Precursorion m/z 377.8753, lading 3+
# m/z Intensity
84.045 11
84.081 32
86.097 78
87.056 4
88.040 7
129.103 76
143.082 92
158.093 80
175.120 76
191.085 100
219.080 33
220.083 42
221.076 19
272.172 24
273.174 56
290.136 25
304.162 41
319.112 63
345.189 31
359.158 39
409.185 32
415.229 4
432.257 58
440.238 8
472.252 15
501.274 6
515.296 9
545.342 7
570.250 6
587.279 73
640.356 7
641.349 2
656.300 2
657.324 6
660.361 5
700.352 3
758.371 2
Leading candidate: RSVEDLKER (prob. 99%)
Mods: none
Error: -0.3 ppm
Share of listed intensity explained: 46%
Bonds covered: 5 of 8
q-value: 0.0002
Taxon: Mus musculus
Neutral mass: 1130.604 Da
Marked peaks: 158.093 is y1-NH3+, 86.097 is immonium L/I, 175.120 is y1+, 587.279 is b5+, 432.257 is y3+, 273.174 is y4++, 304.162 is y2+, 84.081 is immonium K-NH3, 472.252 is b4+, 84.045 is immonium E-H2O, 545.342 is y4+, 88.040 is immonium D, 570.250 is b5-NH3+, 415.229 is y3-NH3+

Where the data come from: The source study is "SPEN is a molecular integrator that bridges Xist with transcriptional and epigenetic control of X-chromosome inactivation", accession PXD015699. Derived from Mus musculus. Sample conditions: material: nuclear extract; extract: GFP-trap immunoprecipitate. The digesting enzyme was trypsin. The measurements used Q Exactive HF-X as the mass spectrometer and HCD for fragmentation.